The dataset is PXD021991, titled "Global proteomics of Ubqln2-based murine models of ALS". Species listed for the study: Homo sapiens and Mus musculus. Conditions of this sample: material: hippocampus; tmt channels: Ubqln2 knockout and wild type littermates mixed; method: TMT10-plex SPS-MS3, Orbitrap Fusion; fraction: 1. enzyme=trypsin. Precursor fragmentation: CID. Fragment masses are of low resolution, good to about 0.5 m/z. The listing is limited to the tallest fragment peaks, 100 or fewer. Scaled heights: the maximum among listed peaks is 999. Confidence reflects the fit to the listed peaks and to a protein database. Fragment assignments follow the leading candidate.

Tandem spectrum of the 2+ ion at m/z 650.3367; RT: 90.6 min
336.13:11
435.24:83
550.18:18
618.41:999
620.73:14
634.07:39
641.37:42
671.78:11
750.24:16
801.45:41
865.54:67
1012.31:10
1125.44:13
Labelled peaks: {"y3 +FIR": 435.24, "y4 +D": 550.18, "b4": 750.24, "b6 +DF": 1012.31, "b7 +I": 1125.44, "precursor-H2O++": 641.37}
Possible sequences:
* [TMT6plex]-MM[Oxidation]LEDFIR, probability 0.50
* [TMT6plex]-M[Oxidation]MLEDFIR, probability 0.40
Too few site-determining ions to place the modification firmly.
Observed mass: 1298.659 Da